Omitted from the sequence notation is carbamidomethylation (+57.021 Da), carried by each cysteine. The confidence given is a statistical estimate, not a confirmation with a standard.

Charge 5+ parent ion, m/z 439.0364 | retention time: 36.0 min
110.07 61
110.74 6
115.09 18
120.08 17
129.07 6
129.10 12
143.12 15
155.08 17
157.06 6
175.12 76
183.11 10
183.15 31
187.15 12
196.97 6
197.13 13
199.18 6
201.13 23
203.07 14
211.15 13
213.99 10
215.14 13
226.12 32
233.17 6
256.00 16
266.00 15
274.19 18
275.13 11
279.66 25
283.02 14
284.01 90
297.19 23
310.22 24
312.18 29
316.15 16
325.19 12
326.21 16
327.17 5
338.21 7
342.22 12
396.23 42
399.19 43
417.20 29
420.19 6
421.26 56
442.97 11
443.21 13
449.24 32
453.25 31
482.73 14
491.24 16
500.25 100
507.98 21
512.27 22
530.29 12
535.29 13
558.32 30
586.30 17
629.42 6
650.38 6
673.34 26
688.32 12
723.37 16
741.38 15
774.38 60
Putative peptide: SN(+0.98)LTLGPGLQPLPQTSHHHR
ID confidence: almost certain, 99%
PTMs: deamidation on N2
Formula: C95H151N31O29
Calculated mass: 2190.1294 Da
Precursor mass error: +7.4 ppm
Bond coverage: 12 of 19
Protein match: Insulin-like 3 (INSL3, P51460)
Residues: 83-102
Protein's organism: Homo sapiens
Neutral mass: 2190.146 Da
Order not fixed by the main ion series: S1-N2, G6-G8, L9-L12, P13-Q14
Peak labels:
110.07 imm H
155.08 internal GP
175.12 y1
183.15 internal PL-CO
187.15 internal LT-CO
197.13 internal LT-H2O
203.07 b2
211.15 internal PL
215.14 internal LT
226.12 internal QP
275.13 internal HH
312.18 y2
316.15 b3
325.19 internal LGPG
327.17 internal PQT
396.23 internal PGLQ
399.19 b4-H2O
417.20 b4
443.21 y7-NH3++
449.24 y3
491.24 y8-H2O++
500.25 y8++
512.27 b5-H2O
530.29 b5
586.30 y4
673.34 y5
688.32 internal PQTSHH
723.37 b8-H2O
741.38 b8
774.38 y6

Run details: The sample was obtained from Homo sapiens. Peptide fragmentation: HCD.